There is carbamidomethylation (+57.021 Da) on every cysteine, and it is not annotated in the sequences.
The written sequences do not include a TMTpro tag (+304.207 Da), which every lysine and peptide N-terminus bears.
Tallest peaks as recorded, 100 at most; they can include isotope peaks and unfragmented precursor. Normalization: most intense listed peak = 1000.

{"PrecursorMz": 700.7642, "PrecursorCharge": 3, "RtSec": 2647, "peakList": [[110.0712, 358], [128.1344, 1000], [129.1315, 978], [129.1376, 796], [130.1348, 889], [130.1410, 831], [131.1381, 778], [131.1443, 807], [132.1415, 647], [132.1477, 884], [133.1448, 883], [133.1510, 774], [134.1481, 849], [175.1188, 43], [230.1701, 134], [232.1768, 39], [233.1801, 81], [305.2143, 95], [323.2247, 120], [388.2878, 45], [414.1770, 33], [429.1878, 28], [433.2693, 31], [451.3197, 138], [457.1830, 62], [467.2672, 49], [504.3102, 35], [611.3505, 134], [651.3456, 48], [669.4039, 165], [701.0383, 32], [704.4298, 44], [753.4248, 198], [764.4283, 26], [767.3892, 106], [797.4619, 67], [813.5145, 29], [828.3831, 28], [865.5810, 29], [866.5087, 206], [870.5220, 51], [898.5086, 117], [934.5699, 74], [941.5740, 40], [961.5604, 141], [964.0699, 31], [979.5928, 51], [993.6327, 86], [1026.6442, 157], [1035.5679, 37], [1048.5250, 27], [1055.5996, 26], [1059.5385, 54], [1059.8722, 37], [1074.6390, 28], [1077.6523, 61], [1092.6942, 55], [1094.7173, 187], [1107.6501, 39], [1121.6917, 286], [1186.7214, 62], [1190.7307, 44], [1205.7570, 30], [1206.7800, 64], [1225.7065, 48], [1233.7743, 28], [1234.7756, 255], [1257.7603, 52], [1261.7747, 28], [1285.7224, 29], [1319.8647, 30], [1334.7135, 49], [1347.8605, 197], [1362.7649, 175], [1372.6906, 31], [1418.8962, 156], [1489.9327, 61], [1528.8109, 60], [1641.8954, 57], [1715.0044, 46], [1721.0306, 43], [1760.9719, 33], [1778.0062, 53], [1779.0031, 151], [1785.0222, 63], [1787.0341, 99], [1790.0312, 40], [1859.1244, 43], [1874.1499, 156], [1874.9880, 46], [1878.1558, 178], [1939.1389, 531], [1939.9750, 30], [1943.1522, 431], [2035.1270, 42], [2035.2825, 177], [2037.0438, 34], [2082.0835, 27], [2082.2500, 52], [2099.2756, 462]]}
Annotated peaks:
reporter: 128.1344
reporter: 129.1315
reporter: 130.1348
reporter: 132.1477
reporter: 133.1448
reporter: 134.1481
reporter: 130.1410
reporter: 131.1443
reporter: 129.1376
reporter: 131.1381
reporter: 133.1510
reporter: 132.1415
b4: 1121.6917
b5: 1234.7756
y5: 866.5087
y4: 753.4248
b6: 1347.8605
b7: 1418.8962
y1: 451.3197
y2: 611.3505
whole tag: 305.2143
b3: 993.6327
a5: 1206.7800
b8: 1489.9327
y6: 979.5928
y7: 1107.6501
a6: 1319.8647
b2: 865.5810
First choice: KQQQLLAACK
Match probability: 0.99
Modifications: only the fixed ones
Molecular formula: C74[13C]21H165N19[15N]6O24S
Calculated mass: 2099.2707 Da
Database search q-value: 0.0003
Protein match: Arf-GAP with GTPase, ANK repeat and PH domain-containing protein 2 (Agap2, Q8CGU4)
Location: 565-574
Precursor neutral mass: 2099.271 Da
Stretches of unproven order: K1-Q2
Apparently also in the isolation window: FEGEPTTHTQPGVQLR (3+), giving y1 175.1188, y6 669.4039, b4 767.3892, y7 797.4619, y8 898.5086, y9 1035.5679, y12 1334.7135

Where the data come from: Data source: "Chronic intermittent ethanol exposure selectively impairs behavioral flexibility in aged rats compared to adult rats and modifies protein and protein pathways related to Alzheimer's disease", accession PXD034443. The origin of the sample is Rattus norvegicus. Sample conditions: material: hippocampus; time: aged (70 weeks old at start); tmt mix: ethanol gavage and water gavage rats; fraction: 18. Proteins were subjected to digestion with trypsin. Analysis was carried out on Q Exactive HF.